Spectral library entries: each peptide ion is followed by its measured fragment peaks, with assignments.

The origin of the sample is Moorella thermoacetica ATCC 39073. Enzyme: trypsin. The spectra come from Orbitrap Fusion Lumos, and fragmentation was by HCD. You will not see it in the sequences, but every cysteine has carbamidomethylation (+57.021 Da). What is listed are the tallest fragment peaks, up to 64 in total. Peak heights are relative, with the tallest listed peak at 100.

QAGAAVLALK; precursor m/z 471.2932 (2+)
  110.072 / 3
  120.081 / 2
  129.103 / 15 <y1-H2O>
  130.087 / 6 <y1-NH3>
  136.076 / 8
  143.118 / 3
  147.113 / 10 <y1>
  155.082 / 4
  157.097 / 11
  169.133 / 3
  171.113 / 2
  175.119 / 10
  178.254 / 3
  185.165 / 8
  187.108 / 3
  197.129 / 3
  201.124 / 2
  211.143 / 3
  213.160 / 3
  214.155 / 4
  215.102 / 3
  215.139 / 4
  218.150 / 2
  224.140 / 3
  242.150 / 11
  256.166 / 4
  260.197 / 4 <y2>
  272.125 / 7
  283.140 / 3
  284.161 / 3
  286.182 / 12
  288.203 / 5
  310.177 / 4
  311.136 / 4 <b4-NH3>
  323.208 / 5
  324.193 / 4
  331.236 / 5 <y3>
  341.219 / 11
  355.233 / 3
  371.192 / 6
  404.251 / 3
  441.672 / 5
  444.319 / 4 <y4>
  453.326 / 3
  462.289 / 10 <p-H2O(2+)>
  474.304 / 5
  480.256 / 4 <b6-H2O>
  499.287 / 3
  543.387 / 4 <y5>
  553.346 / 2
  554.333 / 4
  571.357 / 100
  593.344 / 4 <b7-H2O>
  600.373 / 8
  614.424 / 9 <y6>
  664.375 / 5 <b8-H2O>
  676.417 / 3
  685.446 / 4
  686.384 / 22
  712.398 / 2
  742.483 / 6 <y8>
  785.457 / 5
  805.465 / 3
  842.474 / 30
Certainty: 99%

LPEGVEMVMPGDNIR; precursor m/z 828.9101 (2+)
  129.102 / 6
  136.075 / 6
  175.119 / 17 <y1>
  178.253 / 13
  183.150 / 15 <a2>
  199.107 / 12 <int PE-CO>
  211.144 / 16 <b2>
  227.103 / 27 <int PE>
  258.108 / 7
  260.198 / 5
  284.124 / 33 <int PEG>
  340.189 / 9 <b3>
  354.141 / 5
  355.125 / 24
  355.198 / 30
  365.183 / 7
  372.150 / 11
  383.193 / 36 <int PEGV>
  397.213 / 13 <b4>
  402.246 / 36 <y3>
  440.214 / 13
  466.232 / 5
  467.227 / 10
  468.210 / 10
  468.283 / 28 <a5>
  485.235 / 10
  494.225 / 7
  496.280 / 11 <b5>
  512.235 / 19 <int PEGVE>
  567.279 / 9
  574.299 / 5 <y5>
  611.309 / 6
  625.327 / 9
  643.275 / 17 <int PEGVEM>
  654.316 / 13 <y6-NH3>
  670.271 / 6
  671.348 / 100 <y6>
  680.363 / 5
  688.282 / 6
  742.342 / 12
  756.361 / 9 <b7>
  772.367 / 21 <y14(2+)>
  775.423 / 10
  785.362 / 7 <y7-NH3>
  787.473 / 8
  801.365 / 7
  802.387 / 80 <y7>
  813.461 / 6
  855.423 / 6 <b8>
  901.458 / 58 <y8>
  902.476 / 13
  947.468 / 27
  1003.539 / 10
  1032.497 / 69 <y9>
  1060.551 / 32
  1143.526 / 11 <y10-H2O>
  1161.539 / 100 <y10>
  1173.639 / 17
  1230.664 / 11
  1260.603 / 17 <y11>
  1317.631 / 58 <y12>
  1428.642 / 8
  1446.673 / 40 <y13>
  1543.696 / 7
Certainty: 99%

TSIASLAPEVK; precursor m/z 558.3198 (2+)
  110.071 / 11
  120.081 / 16
  129.103 / 33 <y1-H2O>
  130.087 / 12 <y1-NH3>
  136.076 / 46
  147.113 / 19 <y1>
  147.625 / 12
  147.638 / 12
  157.134 / 33
  159.077 / 11
  161.093 / 16 <a2>
  169.097 / 21
  169.134 / 13
  173.129 / 16
  175.119 / 37
  178.254 / 17
  185.129 / 31
  189.087 / 27 <b2>
  199.181 / 14
  201.123 / 39
  203.121 / 23
  227.103 / 13
  229.119 / 25
  233.132 / 18
  246.181 / 19 <y2>
  249.160 / 38
  258.109 / 14
  272.164 / 11 <y5(2+)>
  284.161 / 45 <b3-H2O>
  300.156 / 13
  302.171 / 13 <b3>
  326.173 / 18 <int PEV>
  359.243 / 15
  412.777 / 12
  442.746 / 43
  472.274 / 75 <y4>
  527.734 / 13
  528.317 / 26
  543.304 / 30
  548.744 / 19
  587.345 / 17
  619.354 / 19
  656.398 / 18 <y6>
  672.408 / 15
  687.403 / 28
  691.377 / 12
  703.366 / 15
  743.432 / 78 <y7>
  744.450 / 14
  787.435 / 35
  801.440 / 19
  814.469 / 100 <y8>
  833.478 / 13
  837.451 / 18
  838.450 / 38
  855.495 / 12
  870.500 / 12
  884.485 / 35
  889.444 / 19
  912.324 / 15
  927.547 / 26 <y9>
  930.486 / 33
  946.561 / 13
  1001.525 / 13
Certainty: 99%

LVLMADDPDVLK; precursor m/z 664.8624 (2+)
  110.072 / 5
  120.081 / 7
  129.103 / 13 <y1-H2O>
  130.087 / 11 <y1-NH3>
  136.076 / 13
  147.113 / 22 <y1>
  155.081 / 5
  169.134 / 25
  171.113 / 5
  175.120 / 10
  178.256 / 6
  183.113 / 6
  185.129 / 9
  185.165 / 99 <a2>
  186.124 / 6
  197.129 / 17
  204.135 / 9
  211.108 / 5
  213.087 / 8 <int DP>
  213.160 / 96 <b2>
  216.099 / 5
  217.137 / 29 <int LM-CO>
  225.123 / 6
  228.135 / 29
  245.132 / 14 <int LM>
  260.197 / 21 <y2>
  298.213 / 16
  312.157 / 16 <int PDV>
  316.170 / 6 <int LMA>
  326.244 / 28 <b3>
  327.204 / 8
  340.150 / 5
  359.268 / 10 <y3>
  367.198 / 24
  425.239 / 9 <int PDVL>
  480.284 / 9
  512.289 / 5
  517.299 / 11
  542.208 / 6
  546.215 / 5
  571.346 / 100 <y5>
  613.237 / 9
  628.339 / 8
  645.360 / 9
  646.364 / 11
  682.299 / 6
  683.309 / 7
  686.373 / 19 <y6>
  726.327 / 8
  744.286 / 10
  754.382 / 5
  759.446 / 7
  801.401 / 26 <y7>
  824.434 / 8
  857.370 / 9
  872.438 / 87 <y8>
  873.452 / 9
  888.430 / 8
  926.436 / 5
  937.517 / 8
  1001.523 / 8
  1003.478 / 63 <y9>
  1116.562 / 64 <y10>
  1144.507 / 8
Certainty: 99%